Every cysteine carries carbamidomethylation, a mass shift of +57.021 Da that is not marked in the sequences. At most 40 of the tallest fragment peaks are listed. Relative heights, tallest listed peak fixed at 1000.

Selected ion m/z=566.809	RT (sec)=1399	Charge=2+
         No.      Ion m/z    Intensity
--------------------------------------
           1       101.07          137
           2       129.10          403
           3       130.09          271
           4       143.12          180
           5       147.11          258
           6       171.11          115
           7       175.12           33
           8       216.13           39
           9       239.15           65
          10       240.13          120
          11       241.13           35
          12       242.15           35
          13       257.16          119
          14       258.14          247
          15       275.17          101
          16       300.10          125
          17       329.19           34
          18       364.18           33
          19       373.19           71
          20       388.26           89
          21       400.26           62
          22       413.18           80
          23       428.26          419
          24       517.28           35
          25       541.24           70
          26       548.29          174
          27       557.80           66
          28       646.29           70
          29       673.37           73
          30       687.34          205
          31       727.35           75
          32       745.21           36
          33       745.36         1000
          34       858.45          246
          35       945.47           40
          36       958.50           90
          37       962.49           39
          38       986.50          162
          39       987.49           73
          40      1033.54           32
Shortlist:
#1 VATRW[Oxidation]DIQK | 70%
Fragment ions: 745.36 (b6), 428.26 (b4), 129.10 (y1-18), 130.09 (y1-17), 147.11 (y1), 258.14 (y2-17), 858.45 (b7), 687.34 (y5-18), 143.12 (a2), 986.50 (b8), 101.07 (Q immonium), 257.16 (y2-18), 171.11 (b2), 275.17 (y2), 388.26 (y3), 727.35 (b6-18), 373.19 (b6^2), 557.80 (precursor-18^2), 400.26 (a4), 945.47 (y7-17), 517.28 (y8^2), 242.15 (internal-IQ), 329.19 (internal-ATR), 364.18 (b6-18^2), 1033.54 (y8)

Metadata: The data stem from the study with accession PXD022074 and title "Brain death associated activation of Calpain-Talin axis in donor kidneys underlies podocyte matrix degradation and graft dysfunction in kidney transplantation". The sample was prepared from Homo sapiens. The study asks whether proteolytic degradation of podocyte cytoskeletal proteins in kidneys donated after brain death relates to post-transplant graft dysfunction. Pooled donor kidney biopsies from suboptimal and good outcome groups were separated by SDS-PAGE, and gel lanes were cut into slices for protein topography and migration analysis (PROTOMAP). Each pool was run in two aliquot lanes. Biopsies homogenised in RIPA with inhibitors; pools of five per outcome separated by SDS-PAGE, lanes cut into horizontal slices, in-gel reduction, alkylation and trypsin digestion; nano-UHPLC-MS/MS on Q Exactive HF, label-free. Sample conditions: run type: fraction series; material: kidney cortex biopsy, pooled; fraction: gel slice 14. enzyme=trypsin. The peptides were measured on Q Exactive HF.